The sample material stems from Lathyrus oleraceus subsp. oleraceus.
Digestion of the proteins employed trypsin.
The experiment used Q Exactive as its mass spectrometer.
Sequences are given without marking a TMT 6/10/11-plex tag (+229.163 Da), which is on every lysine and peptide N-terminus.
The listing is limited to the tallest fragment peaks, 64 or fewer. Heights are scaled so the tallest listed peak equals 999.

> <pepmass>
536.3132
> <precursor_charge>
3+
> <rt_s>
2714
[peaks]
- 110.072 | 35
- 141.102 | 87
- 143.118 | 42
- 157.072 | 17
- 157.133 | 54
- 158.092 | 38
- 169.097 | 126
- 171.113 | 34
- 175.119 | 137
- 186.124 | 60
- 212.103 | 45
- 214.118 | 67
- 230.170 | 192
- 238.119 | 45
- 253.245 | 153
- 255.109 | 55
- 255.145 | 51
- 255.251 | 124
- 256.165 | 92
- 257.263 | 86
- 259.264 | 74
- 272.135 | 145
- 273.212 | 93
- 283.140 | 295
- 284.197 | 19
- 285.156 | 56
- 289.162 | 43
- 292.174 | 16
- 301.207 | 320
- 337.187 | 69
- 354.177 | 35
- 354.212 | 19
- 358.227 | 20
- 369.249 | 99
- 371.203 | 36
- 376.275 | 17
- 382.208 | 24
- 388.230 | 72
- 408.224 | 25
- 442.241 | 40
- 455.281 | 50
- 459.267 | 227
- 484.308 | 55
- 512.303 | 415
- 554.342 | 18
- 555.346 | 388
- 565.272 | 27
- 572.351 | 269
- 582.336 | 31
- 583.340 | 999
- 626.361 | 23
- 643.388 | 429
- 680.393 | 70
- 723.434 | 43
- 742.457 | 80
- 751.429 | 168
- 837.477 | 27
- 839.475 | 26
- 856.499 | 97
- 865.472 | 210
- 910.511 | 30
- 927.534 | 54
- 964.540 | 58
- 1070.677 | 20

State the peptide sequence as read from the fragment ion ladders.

Precursor: m/z 536.3132; charge: 3+; neutral mass: 1605.918 Da.

The y series is read from the C-terminus and starts from water plus a proton (19.018):
y1 175.119: +156.101 = R
y2 289.162: +114.043 = N
y3 388.230: +99.068 = V
y4 459.267: +71.037 = A
y5 572.351: +113.084 = L/I
y6 643.388: +71.037 = A
y7 742.457: +99.069 = V
y8 856.499: +114.042 = N
y9 927.534: +71.035 = A
Interval from the last y ion to the full peptide (MH+): 679.39 = unidentified residues

Stepping through the b ions from the N-terminus, beginning from a proton (1.007):
b1 301.207: +300.200 = A with the terminal +229.16
b3 455.281: +154.074 = a gap that could be G + P
b4 512.303: +57.022 = G
b5 583.340: +71.037 = A
b6 680.393: +97.053 = P
b7 751.429: +71.036 = A
b8 865.472: +114.043 = N
b9 964.540: +99.068 = V

Result: A(154.074 Da)GAPANVALAVNR, incomplete where a mass is shown. L stands for leucine or isoleucine, which have the same mass.

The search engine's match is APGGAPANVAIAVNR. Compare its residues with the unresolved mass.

The gap of 154.074 is PG, calculated 154.074.
Its calculated mass is 1605.915 Da, and the precursor gives 1605.918.

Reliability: 99%
Ion assignments: 175.119 [y1], 289.162 [y2], 388.230 [y3], 459.267 [y4], 572.351 [y5], 643.388 [y6], 742.457 [y7], 856.499 [y8], 927.534 [y9], 301.207 [b1], 455.281 [b3], 512.303 [b4], 583.340 [b5], 680.393 [b6], 751.429 [b7], 865.472 [b8], 964.540 [b9], 158.092 [y1-NH3], 272.135 [y2-NH3], 371.203 [y3-NH3], 442.241 [y4-NH3], 626.361 [y6-NH3], 839.475 [y8-NH3], 910.511 [y9-NH3], 273.212 [a1], 484.308 [a4], 555.346 [a5], 723.434 [a7], 837.477 [a8], 141.102 [internal-AP-CO], 143.118 [internal-VA-CO], 169.097 [internal-AP], 171.113 [internal-VA], 186.124 [internal-NV-CO], 212.103 [internal-PGG], 214.118 [internal-NV], 256.165 [internal-AIA], 283.140 [internal-PAN], 284.197 [internal-VAI], 285.156 [internal-ANV], 354.177 [internal-APAN], 382.208 [internal-PANV], 230.170 [cleaved tag]